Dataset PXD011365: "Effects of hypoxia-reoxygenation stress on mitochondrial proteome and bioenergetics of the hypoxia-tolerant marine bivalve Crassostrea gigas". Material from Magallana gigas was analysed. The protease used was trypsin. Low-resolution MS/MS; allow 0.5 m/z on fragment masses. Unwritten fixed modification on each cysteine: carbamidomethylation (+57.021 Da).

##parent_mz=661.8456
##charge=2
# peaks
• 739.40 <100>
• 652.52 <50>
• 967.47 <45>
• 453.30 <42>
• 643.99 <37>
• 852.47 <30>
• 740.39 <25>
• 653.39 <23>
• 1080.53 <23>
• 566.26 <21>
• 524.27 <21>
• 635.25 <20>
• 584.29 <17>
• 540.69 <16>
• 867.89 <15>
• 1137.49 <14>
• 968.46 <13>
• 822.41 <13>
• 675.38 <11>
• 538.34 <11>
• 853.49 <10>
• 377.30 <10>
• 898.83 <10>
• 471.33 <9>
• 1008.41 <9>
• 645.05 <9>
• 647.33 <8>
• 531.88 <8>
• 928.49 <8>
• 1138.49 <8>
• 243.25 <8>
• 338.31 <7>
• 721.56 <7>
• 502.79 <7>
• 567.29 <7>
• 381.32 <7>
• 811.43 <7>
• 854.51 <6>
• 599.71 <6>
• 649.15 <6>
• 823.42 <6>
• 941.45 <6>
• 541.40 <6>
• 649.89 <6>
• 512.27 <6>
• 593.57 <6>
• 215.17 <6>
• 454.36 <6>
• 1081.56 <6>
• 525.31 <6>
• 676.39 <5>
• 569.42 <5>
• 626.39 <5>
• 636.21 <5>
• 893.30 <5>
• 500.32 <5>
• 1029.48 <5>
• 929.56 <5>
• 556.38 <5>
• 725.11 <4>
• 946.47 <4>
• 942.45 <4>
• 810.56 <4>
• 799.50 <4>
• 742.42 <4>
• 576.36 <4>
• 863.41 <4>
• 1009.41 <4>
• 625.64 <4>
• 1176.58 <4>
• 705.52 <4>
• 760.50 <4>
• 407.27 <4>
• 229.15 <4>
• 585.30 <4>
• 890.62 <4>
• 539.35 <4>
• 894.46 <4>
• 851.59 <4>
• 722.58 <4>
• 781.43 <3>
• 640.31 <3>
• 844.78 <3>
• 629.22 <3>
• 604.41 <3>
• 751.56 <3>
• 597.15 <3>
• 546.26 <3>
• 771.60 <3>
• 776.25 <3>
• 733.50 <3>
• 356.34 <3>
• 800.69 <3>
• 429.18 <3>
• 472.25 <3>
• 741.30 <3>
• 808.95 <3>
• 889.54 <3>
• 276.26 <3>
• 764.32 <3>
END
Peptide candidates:
1) ELLDLSQFTEK - 0.99
PTMs: none | Molecular formula: C59H95N13O21 | Share of listed intensity explained: 52% | Precursor neutral mass: 1321.677 Da | Order not fixed by the main ion series: E1-L2, S6-Q7
Fragment assignments: 276.26 y2, 377.30 y3, 524.27 y4, 739.40 y6, 852.47 y7, 967.47 y8, 1080.53 y9, 540.69 y9^2+, 243.25 b2, 356.34 b3, 471.33 b4, 584.29 b5, 799.50 b7, 946.47 b8, 1176.58 b10, 635.25 y5-NH3, 338.31 b3-H2O, 453.30 b4-H2O, 566.26 b5-H2O, 781.43 b7-H2O, 928.49 b8-H2O, 1029.48 b9-H2O, 215.17 a2, 556.38 a5, 454.36 b4-H2O M+1, 472.25 b4 M+1, 525.31 y4 M+1, 567.29 b5-H2O M+1, 585.30 b5 M+1, 636.21 y5-NH3 M+1, 740.39 y6 M+1, 853.49 y7 M+1, 968.46 y8 M+1, 1081.56 y9 M+1